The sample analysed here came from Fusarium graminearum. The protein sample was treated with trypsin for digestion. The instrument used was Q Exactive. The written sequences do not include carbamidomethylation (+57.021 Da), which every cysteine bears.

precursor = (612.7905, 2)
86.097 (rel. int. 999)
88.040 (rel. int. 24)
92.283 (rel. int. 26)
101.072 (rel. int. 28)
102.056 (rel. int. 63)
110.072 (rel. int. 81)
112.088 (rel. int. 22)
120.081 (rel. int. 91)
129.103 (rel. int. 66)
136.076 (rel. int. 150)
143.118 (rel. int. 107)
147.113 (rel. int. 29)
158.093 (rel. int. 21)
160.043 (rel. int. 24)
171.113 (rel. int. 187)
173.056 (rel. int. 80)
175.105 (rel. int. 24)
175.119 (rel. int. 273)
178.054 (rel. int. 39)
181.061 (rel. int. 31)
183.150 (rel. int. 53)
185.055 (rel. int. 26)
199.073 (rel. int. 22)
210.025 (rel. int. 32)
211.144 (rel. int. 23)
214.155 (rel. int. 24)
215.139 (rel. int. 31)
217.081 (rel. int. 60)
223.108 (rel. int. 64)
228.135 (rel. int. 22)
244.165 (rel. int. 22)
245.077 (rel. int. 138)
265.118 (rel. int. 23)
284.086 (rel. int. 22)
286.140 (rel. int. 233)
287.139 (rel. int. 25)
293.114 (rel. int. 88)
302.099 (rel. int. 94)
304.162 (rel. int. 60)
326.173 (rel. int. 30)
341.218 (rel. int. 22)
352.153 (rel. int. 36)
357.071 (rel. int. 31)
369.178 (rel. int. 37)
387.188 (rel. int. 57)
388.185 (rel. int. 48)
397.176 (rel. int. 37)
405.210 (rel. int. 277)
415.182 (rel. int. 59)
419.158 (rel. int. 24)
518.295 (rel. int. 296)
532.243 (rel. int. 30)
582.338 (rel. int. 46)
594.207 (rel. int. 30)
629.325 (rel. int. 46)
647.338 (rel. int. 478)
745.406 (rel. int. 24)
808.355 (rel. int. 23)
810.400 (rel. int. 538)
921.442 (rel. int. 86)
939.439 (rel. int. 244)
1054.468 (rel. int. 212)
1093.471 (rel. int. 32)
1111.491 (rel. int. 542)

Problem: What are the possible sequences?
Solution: LGDEYEITER - 99%

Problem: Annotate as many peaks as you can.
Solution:
- 86.097: immonium L/I
- 88.040: immonium D
- 102.056: immonium E
- 112.088: immonium R-NH3
- 136.076: immonium Y
- 143.118: a2
- 158.093: y1-NH3
- 171.113: b2
- 173.056: int GD
- 175.119: y1
- 215.139: int IT
- 217.081: int DE-CO
- 245.077: int DE
- 265.118: int EY-CO
- 284.086: int GDE-H2O
- 286.140: b3
- 293.114: int EY
- 302.099: int GDE
- 304.162: y2
- 387.188: a4
- 388.185: y3-NH3
- 397.176: b4-H2O
- 405.210: y3
- 415.182: b4
- 518.295: y4
- 629.325: y5-H2O
- 647.338: y5
- 810.400: y6
- 939.439: y7
- 1054.468: y8
- 1093.471: y9-H2O
- 1111.491: y9

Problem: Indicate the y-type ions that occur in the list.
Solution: y1, y2, y3, y4, y5, y6, y7, y8 and y9.

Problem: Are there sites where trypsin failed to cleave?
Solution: No missed cleavages.

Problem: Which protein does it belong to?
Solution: Branched-chain-amino-acid aminotransferase (FUG_LOCUS542042, A0A2H3GRW1, Gibberella zeae), residues 315 to 324.